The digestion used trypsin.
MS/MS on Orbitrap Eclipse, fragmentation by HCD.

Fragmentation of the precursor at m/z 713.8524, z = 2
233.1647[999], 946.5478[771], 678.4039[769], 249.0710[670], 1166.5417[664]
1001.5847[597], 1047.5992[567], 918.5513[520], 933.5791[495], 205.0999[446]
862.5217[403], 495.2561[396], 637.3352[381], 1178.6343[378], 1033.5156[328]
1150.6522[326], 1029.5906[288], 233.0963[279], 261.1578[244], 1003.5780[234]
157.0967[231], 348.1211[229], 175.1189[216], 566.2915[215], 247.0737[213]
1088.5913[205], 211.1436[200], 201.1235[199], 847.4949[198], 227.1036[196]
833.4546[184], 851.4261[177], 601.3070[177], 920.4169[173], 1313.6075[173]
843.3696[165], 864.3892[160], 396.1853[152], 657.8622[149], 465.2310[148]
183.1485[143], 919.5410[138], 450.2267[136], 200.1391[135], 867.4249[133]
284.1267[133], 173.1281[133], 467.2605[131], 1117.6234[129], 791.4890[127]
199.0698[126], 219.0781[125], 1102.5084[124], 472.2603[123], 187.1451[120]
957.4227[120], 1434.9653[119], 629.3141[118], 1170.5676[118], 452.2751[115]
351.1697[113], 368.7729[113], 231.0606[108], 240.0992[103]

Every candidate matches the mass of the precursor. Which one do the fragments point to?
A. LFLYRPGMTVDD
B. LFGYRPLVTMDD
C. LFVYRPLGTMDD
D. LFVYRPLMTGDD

(B)
The counts of b and y ions that match are 6 for A, 9 for B, 7 for C and 5 for D.

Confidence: very high, 99%
Fragment ions: 233.1647 is a2 | 946.5478 is b8 | 249.0710 is y2 | 1166.5417 is y10 | 1047.5992 is b9 | 918.5513 is a8 | 637.3352 is b5 | 1178.6343 is b10 | 1029.5906 is b9-18 | 261.1578 is b2 | 348.1211 is internal-TMD | 847.4949 is b7 | 1313.6075 is y11 | 465.2310 is y8-17^2+ | 231.0606 is y2-18